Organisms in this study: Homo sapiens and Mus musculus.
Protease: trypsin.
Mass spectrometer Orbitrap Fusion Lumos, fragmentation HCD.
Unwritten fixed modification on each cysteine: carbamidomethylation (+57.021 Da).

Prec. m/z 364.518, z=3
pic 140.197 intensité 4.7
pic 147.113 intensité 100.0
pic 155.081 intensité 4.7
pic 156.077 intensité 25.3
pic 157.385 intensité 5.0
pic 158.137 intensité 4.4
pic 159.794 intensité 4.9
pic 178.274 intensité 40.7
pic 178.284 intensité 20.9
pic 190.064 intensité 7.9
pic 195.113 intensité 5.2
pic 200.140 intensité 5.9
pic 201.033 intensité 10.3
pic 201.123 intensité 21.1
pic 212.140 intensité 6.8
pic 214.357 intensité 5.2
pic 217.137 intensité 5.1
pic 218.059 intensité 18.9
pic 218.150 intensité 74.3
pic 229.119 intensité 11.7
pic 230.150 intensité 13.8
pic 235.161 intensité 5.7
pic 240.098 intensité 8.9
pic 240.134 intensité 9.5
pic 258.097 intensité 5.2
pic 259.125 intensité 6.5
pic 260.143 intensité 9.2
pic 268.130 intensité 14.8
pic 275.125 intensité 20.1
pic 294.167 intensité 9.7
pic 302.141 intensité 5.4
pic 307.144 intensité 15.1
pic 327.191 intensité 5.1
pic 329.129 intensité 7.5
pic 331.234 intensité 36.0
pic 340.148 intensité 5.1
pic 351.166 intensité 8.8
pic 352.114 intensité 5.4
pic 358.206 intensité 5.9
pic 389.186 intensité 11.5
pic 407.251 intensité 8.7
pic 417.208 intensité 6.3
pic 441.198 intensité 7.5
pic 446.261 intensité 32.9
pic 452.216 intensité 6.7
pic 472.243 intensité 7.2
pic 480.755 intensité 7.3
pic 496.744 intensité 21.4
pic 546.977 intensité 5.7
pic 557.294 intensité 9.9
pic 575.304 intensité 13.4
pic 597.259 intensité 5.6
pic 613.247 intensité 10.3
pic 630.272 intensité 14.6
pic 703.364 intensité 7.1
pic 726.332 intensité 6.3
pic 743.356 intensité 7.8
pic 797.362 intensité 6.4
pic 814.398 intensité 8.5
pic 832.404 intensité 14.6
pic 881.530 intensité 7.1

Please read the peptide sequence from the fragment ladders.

The precursor at m/z 364.518, charge 3+, has a neutral mass of 1090.532 Da.

Here is the y series, read from the C-terminus and starting from water plus a proton (19.018):
y1 147.113: +128.095 = K
y2 218.150: +71.037 = A
y3 331.234: +113.084 = L/I
y4 446.261: +115.027 = D
y5 575.304: +129.043 = E
y6 703.364: +128.060 = Q
y7 832.404: +129.040 = E
Final y -> MH+: 259.14 = a gap that could be K + M

b ions, from the N-terminus, starting at a proton (1.007):
b2 260.143: +259.136 = a gap that could be K + M
b3 389.186: +129.043 = E

That gives [gap 259.136]EQEDLAK; these steps do not settle the rest. I and L are not distinguished.

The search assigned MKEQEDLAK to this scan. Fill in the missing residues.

MK accounts for the 259.136 gap (calc. 259.135).
Its calculated mass is 1090.533 Da, and the precursor gives 1090.532.

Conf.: confident, 99%
Peak labels: [(147.11, "y1"), (200.14, "y2-H2O"), (201.12, "y2-NH3"), (218.15, "y2"), (229.12, "internal DL"), (259.13, "b4(2+)"), (260.14, "b2"), (331.23, "y3"), (389.19, "b3"), (446.26, "y4"), (472.24, "y8-NH3(2+)"), (480.76, "y8(2+)"), (557.29, "y5-H2O"), (575.30, "y5"), (703.36, "y6"), (814.40, "y7-H2O"), (832.40, "y7")]